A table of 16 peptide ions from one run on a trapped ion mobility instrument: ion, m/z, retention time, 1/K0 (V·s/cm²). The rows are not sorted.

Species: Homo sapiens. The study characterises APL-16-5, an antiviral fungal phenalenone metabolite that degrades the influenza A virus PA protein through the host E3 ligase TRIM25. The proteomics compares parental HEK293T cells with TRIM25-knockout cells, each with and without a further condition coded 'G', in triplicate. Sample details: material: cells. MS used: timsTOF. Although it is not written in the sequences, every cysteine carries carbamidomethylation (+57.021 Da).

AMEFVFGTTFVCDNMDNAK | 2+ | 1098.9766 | 79.1 min | 1.267
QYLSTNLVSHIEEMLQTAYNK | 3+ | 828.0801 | 87.0 min | 0.987
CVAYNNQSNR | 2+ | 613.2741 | 12.3 min | 0.916
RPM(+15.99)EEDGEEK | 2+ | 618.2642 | 6.2 min | 0.941
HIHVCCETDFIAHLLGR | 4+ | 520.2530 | 64.2 min | 0.827
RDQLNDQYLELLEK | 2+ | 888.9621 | 58.1 min | 1.123
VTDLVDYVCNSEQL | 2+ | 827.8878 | 71.3 min | 1.104
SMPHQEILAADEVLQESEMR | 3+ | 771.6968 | 61.2 min | 0.934
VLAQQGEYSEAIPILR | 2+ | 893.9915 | 63.3 min | 1.090
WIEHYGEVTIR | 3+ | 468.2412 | 39.2 min | 0.764
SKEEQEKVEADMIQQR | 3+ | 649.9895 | 17.9 min | 0.892
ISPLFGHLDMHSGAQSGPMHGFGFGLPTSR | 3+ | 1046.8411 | 70.0 min | 1.166
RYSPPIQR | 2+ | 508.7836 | 11.2 min | 0.858
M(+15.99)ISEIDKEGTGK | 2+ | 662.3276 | 9.6 min | 0.952
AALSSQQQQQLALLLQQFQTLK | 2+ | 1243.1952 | 87.5 min | 1.343
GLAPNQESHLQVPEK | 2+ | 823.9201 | 25.5 min | 1.101